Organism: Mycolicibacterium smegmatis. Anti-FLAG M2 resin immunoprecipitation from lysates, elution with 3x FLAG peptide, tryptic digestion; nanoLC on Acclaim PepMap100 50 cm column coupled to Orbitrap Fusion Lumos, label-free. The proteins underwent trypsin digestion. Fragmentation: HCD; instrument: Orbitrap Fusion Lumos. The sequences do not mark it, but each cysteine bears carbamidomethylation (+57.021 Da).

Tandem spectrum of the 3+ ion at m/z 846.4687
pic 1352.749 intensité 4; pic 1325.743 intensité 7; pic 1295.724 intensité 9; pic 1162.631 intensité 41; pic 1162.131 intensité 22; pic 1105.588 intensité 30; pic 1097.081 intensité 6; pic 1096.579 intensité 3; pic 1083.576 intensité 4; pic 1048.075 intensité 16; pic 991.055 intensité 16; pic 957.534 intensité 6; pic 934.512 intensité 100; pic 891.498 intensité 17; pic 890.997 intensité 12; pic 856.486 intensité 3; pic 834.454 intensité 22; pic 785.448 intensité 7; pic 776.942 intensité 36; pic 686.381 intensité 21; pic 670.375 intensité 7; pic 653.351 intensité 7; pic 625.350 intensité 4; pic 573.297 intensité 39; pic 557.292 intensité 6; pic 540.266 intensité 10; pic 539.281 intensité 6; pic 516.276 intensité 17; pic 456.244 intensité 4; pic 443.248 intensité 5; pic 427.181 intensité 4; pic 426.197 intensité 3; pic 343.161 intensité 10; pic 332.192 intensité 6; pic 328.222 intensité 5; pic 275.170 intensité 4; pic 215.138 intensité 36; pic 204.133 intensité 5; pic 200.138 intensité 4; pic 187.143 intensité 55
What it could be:
  TLLDNISIDARPGTLTAVIGPSGAGK 0.99
Modified residues: none
Chemical formula: C110H189N31O37
Monoisotopic mass: 2536.3861 Da
Intensity explained: 95%
Backbone bonds with an ion: 18 of 25
Neutral mass: 2536.384 Da
Order taken from the database: T1-L2, A10-R11, P12-L15, P21-S22, G25-K26
Ion assignments: 187.143 = a2, 204.133 = y2, 215.138 = b2, 275.170 = y3, 328.222 = b3, 332.192 = y4, 343.161 = int(LDN), 443.248 = b4, 456.244 = int(LLDN), 516.276 = y6, 539.281 = b5-H2O, 540.266 = b5-NH3, 557.292 = b5, 573.297 = y7, 653.351 = b6-NH3, 670.375 = b6, 686.381 = y8, 776.942 = y17++, 785.448 = y9, 834.454 = y18++, 856.486 = y10, 890.997 = y19++, 891.498 = y19++ M+1, 934.512 = y20++, 957.534 = y11, 991.055 = y21++, 1048.075 = y22++, 1096.579 = y23-H2O++, 1097.081 = y23-NH3++, 1105.588 = y23++, 1162.131 = y24++, 1162.631 = y24++ M+1, 1325.743 = y15